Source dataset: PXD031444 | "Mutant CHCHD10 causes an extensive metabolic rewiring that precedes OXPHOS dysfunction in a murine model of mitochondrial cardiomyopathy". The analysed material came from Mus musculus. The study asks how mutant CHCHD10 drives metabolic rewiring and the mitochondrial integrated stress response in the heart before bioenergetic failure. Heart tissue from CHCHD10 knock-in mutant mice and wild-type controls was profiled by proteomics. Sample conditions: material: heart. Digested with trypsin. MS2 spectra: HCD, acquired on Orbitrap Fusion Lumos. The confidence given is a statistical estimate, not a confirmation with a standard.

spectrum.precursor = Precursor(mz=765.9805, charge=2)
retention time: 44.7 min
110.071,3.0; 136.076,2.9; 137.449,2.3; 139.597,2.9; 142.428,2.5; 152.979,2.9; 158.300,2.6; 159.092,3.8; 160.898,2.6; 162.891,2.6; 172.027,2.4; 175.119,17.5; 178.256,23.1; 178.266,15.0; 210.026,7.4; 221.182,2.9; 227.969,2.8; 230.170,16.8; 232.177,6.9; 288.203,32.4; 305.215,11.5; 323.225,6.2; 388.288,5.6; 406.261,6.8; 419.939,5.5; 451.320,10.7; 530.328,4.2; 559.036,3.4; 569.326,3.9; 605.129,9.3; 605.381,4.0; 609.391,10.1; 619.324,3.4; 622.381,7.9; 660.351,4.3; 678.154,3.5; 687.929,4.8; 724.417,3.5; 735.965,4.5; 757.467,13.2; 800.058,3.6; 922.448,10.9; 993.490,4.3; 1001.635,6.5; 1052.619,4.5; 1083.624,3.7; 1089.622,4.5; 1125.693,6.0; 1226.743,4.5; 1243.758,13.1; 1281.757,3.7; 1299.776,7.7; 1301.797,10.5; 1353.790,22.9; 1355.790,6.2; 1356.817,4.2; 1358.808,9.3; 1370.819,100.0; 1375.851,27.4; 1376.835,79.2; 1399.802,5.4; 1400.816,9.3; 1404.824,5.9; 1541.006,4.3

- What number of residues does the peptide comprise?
  Residues: 7.

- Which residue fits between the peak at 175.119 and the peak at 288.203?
  Observed difference: 113.084. Matching residue: leucine or isoleucine (L/I). Residue mass: 113.084.

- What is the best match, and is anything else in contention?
  [+304.2071]-TYK[+304.2071]LEIR
Confidence: good, 95%

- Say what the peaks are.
  136.076 imm Y
175.119 y1+
288.203 y2+
305.215 intact tag
406.261 b1+
530.328 y4+
569.326 b2+
622.381 b5++
757.467 prec-NH3++
1001.635 b3+
1125.693 y6+
1226.743 b5-NH3+
1243.758 b5+
1356.817 b6+

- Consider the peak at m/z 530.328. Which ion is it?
  Ion y4+ is the peak at m/z 530.328: the last 4 residues (LEIR), charge 1+.

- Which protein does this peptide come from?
  Titin (Ttn, A2ASS6), residues 13416 to 13422.

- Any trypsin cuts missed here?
  The count is 1, after K3.

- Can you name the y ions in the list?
  y1, y2, y4 and y6.